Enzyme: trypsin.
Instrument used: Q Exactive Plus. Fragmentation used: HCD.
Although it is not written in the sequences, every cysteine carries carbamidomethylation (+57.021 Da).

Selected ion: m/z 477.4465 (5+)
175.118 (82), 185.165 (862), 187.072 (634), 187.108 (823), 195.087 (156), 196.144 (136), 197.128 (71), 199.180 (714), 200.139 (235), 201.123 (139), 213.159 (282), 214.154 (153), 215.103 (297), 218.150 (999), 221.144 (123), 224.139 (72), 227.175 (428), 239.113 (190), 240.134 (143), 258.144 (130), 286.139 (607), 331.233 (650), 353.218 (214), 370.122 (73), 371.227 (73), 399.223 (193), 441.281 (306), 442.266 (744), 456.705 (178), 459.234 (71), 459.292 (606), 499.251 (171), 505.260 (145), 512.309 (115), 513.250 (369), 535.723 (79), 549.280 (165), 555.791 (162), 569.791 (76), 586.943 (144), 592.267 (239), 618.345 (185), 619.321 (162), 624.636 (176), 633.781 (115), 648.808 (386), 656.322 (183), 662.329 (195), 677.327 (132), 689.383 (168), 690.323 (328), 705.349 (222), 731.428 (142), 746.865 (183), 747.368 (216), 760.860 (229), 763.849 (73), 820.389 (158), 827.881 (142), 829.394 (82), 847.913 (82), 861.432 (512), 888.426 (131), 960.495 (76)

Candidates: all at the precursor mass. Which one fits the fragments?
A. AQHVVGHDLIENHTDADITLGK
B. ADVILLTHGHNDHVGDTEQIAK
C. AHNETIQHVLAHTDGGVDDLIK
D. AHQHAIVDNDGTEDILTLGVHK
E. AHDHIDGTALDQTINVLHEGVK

B
b and y ions matched to peaks: 0 for A, 17 for B, 0 for C, 0 for D and 0 for E.

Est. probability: 0.99
Annotated peaks: y2 = 218.150 | VI-CO internal = 185.165 | DV-CO internal = 187.108 | y4-NH3 = 442.266 | IL-CO internal = 199.180 | y3 = 331.233 | b2 = 187.072 | b3 = 286.139 | y4 = 459.292 | y8 = 861.432 | IL internal = 227.175 | y4-H2O = 441.281 | DV internal = 215.103 | VI internal = 213.159 | y2-H2O = 200.139 | y14 2+ = 760.860 | y18 3+ = 662.329 | b4 = 399.223 | TH internal = 239.113 | y17 3+ = 624.636 | y6 = 689.383 | y10 2+ = 549.280 | y15-H2O 2+ = 820.389 | HG internal = 195.087 | y16 3+ = 586.943 | y2-NH3 = 201.123 | a3 = 258.144 | b5 = 512.309 | y15 2+ = 829.394 | b16 2+ = 847.913 | y9 = 960.495 | a4 = 371.227